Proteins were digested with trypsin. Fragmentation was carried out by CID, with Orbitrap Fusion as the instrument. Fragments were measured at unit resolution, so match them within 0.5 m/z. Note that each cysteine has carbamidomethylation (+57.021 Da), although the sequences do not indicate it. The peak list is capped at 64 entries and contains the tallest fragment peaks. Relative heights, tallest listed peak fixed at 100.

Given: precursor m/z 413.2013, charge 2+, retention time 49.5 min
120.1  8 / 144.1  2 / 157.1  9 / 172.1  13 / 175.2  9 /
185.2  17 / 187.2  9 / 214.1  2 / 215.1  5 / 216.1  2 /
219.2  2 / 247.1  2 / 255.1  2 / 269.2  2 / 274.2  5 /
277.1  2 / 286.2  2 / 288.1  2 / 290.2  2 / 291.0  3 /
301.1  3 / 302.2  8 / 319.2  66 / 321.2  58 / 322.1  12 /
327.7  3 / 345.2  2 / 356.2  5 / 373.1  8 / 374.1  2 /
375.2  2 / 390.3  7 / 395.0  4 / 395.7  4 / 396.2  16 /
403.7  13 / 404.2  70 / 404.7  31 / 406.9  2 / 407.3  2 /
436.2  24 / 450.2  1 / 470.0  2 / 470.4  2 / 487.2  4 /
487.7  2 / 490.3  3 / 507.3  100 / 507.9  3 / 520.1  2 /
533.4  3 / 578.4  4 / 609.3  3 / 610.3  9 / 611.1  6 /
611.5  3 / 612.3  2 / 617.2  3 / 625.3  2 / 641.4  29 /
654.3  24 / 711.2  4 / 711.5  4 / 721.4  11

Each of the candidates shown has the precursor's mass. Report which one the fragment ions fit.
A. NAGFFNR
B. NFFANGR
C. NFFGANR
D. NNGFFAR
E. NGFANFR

Final answer: E, NGFANFR. The matched b and y ions number 6 for A, 3 for B, 3 for C, 4 for D and 11 for E.

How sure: secure, 99%
Explained peaks: immonium F at 120.1; a2 at 144.1; y1-H2O at 157.1; b2 at 172.1; y1 at 175.2; b3-H2O at 301.1; b3-NH3 at 302.2; b3 at 319.2; y5²⁺ at 327.7; y6²⁺ at 356.2; b4-NH3 at 373.1; b4-NH3 iso1 at 374.1; b4 at 390.3; parent-H2O²⁺ at 404.2; y3 at 436.2; b5-NH3 at 487.2; y4-NH3 at 490.3; y4 at 507.3; y5 at 654.3; y6 at 711.5